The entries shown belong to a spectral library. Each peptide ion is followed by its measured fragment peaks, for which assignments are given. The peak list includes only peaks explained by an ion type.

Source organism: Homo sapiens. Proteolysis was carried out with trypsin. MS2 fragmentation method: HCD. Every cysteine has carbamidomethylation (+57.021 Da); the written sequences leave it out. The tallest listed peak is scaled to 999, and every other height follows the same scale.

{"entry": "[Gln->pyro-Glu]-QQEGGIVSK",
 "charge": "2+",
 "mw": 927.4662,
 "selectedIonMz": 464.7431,
 "mz_values": [689.387,671.376,560.344,503.320,483.187,446.301,426.166,409.137,369.142,357.178,352.116,333.215,240.099,234.146,228.136,223.073,216.136,212.104,187.109,171.114,147.114,143.119,130.087,129.103,102.056,101.072],
 "intensity_values": [478,172,633,155,280,76,111,59,93,95,103,585,782,999,108,115,125,329,96,56,472,88,300,557,323,91],
 "label": ["y7","y7-H2O","y6","y5","b5","y4","b4","b4-NH3","b3","internal-EGGI","b3-NH3","y3","b2","y2","internal-GGI","b2-NH3","y2-H2O","a2","internal-VS","internal-GI","y1","internal-GI-CO","y1-NH3","y1-H2O","Imm-E","Imm-Q"]}
P(correct): 0.99

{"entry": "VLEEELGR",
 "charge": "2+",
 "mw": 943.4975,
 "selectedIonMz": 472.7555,
 "mz_values": [845.427,732.350,714.341,603.309,345.222,243.133,232.140,225.123,215.138,213.159,185.164,175.118,171.113,158.091,157.107,143.118],
 "intensity_values": [164,918,199,343,137,74,74,38,94,292,999,263,68,39,33,76],
 "label": ["y7","y6","y6-H2O","y5","y3","internal-LE","y2","internal-LE-H2O","internal-LE-CO","b2","a2","y1","internal-LG","y1-NH3","y1-H2O","internal-LG-CO"]}
P(correct): 0.99

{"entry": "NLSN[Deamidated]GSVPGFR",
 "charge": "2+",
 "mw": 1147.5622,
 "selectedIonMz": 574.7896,
 "mz_values": [921.444,903.432,834.412,816.400,719.385,662.362,565.783,476.262,459.235,315.166,298.139,297.156,228.135,211.108,201.124,200.140,183.113,175.119,155.082,120.081],
 "intensity_values": [999,86,403,14,243,73,41,334,41,51,13,28,372,51,38,986,129,45,33,90],
 "label": ["y9","y9-H2O","y8","y8-H2O","y7","y6","p-H2O++","y4","y4-NH3","b3","b3-NH3","b3-H2O","b2","b2-NH3","internal-LS","a2","internal-LS-H2O","y1","internal-PG","Imm-F"]}
P(correct): 0.99

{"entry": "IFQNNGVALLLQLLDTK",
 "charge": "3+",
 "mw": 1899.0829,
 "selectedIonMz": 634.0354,
 "mz_values": [1127.705,1056.671,957.518,943.584,844.433,830.500,827.405,812.489,773.395,756.367,717.415,700.388,699.405,674.326,657.299,617.305,589.357,571.345,503.262,476.272,470.261,468.318,458.261,414.173,389.219,385.183,363.188,355.234,345.177,298.213,286.115,276.134,261.160,248.161,243.109,242.150,233.165,230.150,229.118,229.093,227.176,214.155,199.181,185.129,157.134,147.113,130.086],
 "intensity_values": [141,130,139,374,384,891,322,163,190,181,515,314,260,426,231,89,646,127,115,644,94,184,122,137,135,128,668,687,219,192,164,180,134,999,112,892,407,194,113,137,340,187,367,182,169,323,90],
 "label": ["y10","y9","b9","y8","b8","y7","b8-NH3","y7-H2O","b7","b7-NH3","y6","y6-NH3","y6-H2O","b6","b6-NH3","b5","y5","y5-H2O","b4","y4","internal-QLLD","internal-LLLQ","y4-H2O","internal-QNNG","b3","internal-NNGV","y3","internal-LLQ","y3-H2O","internal-ALL","internal-NNG","internal-FQ","b2","y2","internal-QN","internal-LQ","a2","y2-H2O","internal-LD","internal-NN","internal-LL","internal-LQ-CO","internal-LL-CO","internal-AL","internal-AL-CO","y1","y1-NH3"]}
P(correct): 0.99

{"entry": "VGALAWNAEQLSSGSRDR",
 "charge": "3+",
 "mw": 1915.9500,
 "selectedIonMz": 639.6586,
 "mz_values": [909.450,880.939,845.421,788.878,780.370,779.874,753.360,747.340,744.850,744.359,660.320,651.808,633.989,633.656,603.297,598.337,567.779,503.258,412.256,384.261,341.219,313.223,313.187,258.124,242.150,228.135,185.129,175.119,159.092,157.134,157.098,129.103,129.066,101.072],
 "intensity_values": [470,122,249,999,21,16,932,18,42,13,353,30,27,18,105,16,36,34,37,33,45,122,111,12,70,345,73,100,53,62,215,67,47,34],
 "label": ["y17++","y16++","y15++","y14++","y14-NH3++","y14-H2O++","y13++","y7-NH3","y13-NH3++","y13-H2O++","y12++","y12-NH3++","p-NH3+++","p-H2O+++","y11++","b6","y10++","y9++","b5","a5","b4","a4","internal-GALA","internal-AW","internal-QL","b3","internal-AL","y1","Imm-W","internal-AL-CO","b2","a2","internal-GA","Imm-Q"]}
P(correct): 0.99